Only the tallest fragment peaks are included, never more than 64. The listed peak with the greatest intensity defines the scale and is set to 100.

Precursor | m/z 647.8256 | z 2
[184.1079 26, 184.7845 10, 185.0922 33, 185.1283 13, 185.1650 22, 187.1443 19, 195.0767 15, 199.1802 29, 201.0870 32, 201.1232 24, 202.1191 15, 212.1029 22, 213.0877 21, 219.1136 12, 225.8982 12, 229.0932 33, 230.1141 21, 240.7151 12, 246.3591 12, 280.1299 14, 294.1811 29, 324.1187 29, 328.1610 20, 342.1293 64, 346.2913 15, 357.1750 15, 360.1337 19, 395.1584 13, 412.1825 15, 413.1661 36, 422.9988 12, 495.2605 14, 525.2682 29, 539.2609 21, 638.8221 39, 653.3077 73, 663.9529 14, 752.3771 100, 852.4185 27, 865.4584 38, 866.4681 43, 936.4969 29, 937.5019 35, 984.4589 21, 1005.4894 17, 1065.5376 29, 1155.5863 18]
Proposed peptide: QTEALVNNMFK
Certainty: confident, 99%
Competing matches: none
Mods: none | Formula: C56H91N15O18S | Calculated monoisotopic mass: 1293.6387 Da | Bond coverage: 7 of 10 | Residues whose order the peaks leave open: Q1-T2, N8-M9, F10-K11
Explained peaks: {"185.1283": "int AL", "201.0870": "int EA", "202.1191": "a2", "212.1029": "b2-H2O", "213.0877": "b2-NH3", "229.0932": "int NN", "230.1141": "b2", "294.1811": "y2", "328.1610": "int VNN", "342.1293": "b3-NH3", "360.1337": "int NNM", "412.1825": "b4-H2O", "413.1661": "b4-NH3", "525.2682": "b5-H2O", "539.2609": "y4", "638.8221": "precursor-H2O++", "653.3077": "y5", "752.3771": "y6", "852.4185": "b8-H2O", "865.4584": "y7", "936.4969": "y8", "1065.5376": "y9"}

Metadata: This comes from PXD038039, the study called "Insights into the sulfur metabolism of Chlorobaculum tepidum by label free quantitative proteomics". Derived from Chlorobaculum tepidum TLS. For digestion, trypsin was used. Peptide fragmentation: HCD.